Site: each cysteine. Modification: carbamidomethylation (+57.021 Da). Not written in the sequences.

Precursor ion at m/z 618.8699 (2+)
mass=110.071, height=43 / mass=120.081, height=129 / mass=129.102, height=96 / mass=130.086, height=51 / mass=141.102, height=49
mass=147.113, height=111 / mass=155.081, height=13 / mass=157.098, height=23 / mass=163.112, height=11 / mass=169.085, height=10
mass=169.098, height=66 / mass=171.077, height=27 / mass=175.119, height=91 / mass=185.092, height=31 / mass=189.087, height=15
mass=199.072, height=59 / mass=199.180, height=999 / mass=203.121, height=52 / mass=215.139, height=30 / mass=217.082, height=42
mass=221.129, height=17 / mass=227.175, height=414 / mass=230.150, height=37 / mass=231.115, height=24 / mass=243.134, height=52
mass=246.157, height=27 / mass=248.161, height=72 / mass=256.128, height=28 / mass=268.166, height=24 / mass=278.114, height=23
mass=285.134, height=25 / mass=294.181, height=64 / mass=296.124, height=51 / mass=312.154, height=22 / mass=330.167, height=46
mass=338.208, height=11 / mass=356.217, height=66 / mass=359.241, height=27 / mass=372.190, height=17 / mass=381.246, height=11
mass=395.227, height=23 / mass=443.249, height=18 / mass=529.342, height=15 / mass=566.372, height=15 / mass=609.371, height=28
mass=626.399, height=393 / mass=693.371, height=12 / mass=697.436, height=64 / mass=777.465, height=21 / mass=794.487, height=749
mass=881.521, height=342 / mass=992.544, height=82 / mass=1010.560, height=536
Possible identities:
- LIESPAPGIIAR (confidence 0.99)
Theoretical neutral mass: 1235.7238 Da; Error: +1.2 ppm; Intensity explained: 83%; Backbone bonds with an ion: 9 of 11
What each peak is: 175.12 (y1+), 246.16 (y2+), 359.24 (y3+), 529.34 (y5+), 626.40 (y6+), 697.44 (y7+), 794.49 (y8+), 881.52 (y9+), 1010.56 (y10+), 227.18 (b2+), 356.22 (b3+), 443.25 (b4+), 609.37 (y6-NH3+), 777.47 (y8-NH3+), 992.54 (y10-H2O+), 338.21 (b3-H2O+), 199.18 (a2+), 141.10 (PA-CO internal), 155.08 (PG internal), 157.10 (SP-CO internal), 169.10 (PA internal), 185.09 (SP internal), 189.09 (ES-CO internal), 199.07 (ES-H2O internal), 215.14 (IE-CO internal), 217.08 (ES internal), 243.13 (IE internal), 256.13 (SPA internal), 268.17 (PGI internal), 312.15 (IES-H2O internal), 330.17 (IES internal), 381.25 (PGII internal)

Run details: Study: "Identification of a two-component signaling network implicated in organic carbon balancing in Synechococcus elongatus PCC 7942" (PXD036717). The sample is from Synechococcus elongatus PCC 7942 = FACHB-805. Recorded for this sample: strain: PCC 7942; material: cells; genotype: sucrose export strain (CscB-SPS); extract: streptavidin-enriched biotinylated proteins; comparison: RpaA-APEX2 bait versus parent strain without fusion. Protease used: trypsin. The spectra were recorded on Q Exactive. Note that fragments of known charge are reported as if singly charged.